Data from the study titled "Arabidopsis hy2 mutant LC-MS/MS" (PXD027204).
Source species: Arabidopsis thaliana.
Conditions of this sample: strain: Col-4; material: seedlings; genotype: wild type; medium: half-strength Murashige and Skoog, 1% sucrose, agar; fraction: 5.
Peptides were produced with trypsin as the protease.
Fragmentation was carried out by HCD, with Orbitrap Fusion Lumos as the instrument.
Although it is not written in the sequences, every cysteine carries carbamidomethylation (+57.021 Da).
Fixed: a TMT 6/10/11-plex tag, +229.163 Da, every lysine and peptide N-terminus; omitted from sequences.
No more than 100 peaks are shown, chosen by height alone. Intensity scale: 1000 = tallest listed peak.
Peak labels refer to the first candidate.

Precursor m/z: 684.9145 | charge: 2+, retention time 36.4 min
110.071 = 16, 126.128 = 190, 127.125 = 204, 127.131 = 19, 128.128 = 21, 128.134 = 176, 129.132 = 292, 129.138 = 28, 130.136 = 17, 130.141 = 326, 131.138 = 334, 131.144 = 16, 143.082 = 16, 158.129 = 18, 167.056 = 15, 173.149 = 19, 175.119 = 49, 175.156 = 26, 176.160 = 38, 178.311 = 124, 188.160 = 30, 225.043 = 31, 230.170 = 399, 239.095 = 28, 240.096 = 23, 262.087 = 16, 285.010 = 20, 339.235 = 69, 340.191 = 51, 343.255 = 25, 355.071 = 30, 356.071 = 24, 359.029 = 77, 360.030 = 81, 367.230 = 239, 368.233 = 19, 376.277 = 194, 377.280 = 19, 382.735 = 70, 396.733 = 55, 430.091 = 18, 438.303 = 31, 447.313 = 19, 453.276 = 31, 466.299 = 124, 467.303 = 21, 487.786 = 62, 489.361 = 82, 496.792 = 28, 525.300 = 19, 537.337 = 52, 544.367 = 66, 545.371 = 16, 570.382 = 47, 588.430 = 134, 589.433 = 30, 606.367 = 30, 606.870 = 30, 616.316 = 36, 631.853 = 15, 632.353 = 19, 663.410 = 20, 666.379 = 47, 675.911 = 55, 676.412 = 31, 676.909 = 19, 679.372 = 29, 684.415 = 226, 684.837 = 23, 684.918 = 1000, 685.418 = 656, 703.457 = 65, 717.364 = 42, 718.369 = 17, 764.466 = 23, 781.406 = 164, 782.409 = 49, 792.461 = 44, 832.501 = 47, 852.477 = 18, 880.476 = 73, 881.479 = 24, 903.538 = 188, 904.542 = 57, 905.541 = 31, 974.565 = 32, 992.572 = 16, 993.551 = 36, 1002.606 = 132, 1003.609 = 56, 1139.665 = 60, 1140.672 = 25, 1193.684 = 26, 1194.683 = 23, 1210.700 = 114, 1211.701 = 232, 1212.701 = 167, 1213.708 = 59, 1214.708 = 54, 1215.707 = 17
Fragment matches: immonium H (110.071), tag reporter (126.128), tag reporter (127.125), tag reporter (127.131), tag reporter (128.128), tag reporter (128.134), tag reporter (129.132), tag reporter (129.138), tag reporter (130.136), tag reporter (130.141), tag reporter (131.138), tag reporter (131.144), cleaved tag (230.170), a1 (339.235), b1 (367.230), b1 13C (368.233), y1 (376.277), y1 13C (377.280), a2 (438.303), b2 (466.299), b2 13C (467.303), y2 (489.361), b3 (537.337), y3 (588.430), y3 13C (589.433), b4 (666.379), precursor-H2O 2+ (675.911), precursor-H2O 2+ 13C (676.412), precursor-H2O 2+ 13C2 (676.909), precursor 2+ (684.918), precursor 2+ 13C (685.418), y4 (703.457), b5 (781.406), b5 13C (782.409), y5 (832.501), a6 (852.477), b6 (880.476), b6 13C (881.479), y6 (903.538), y6 13C (904.542), y6 13C2 (905.541), b7 (993.551), y7 (1002.606), y7 13C (1003.609)
Shortlist:
1. HVAEDVLK, probability 99%
Mods: only the fixed ones | Formula: C56[13C]8H107N13[15N]2O17 | Calculated monoisotopic mass: 1367.8178 Da | Share of listed intensity explained: 69% | Backbone bonds with an ion: 7 of 7 | Precursor neutral mass: 1367.814 Da | Stretches of unproven order: none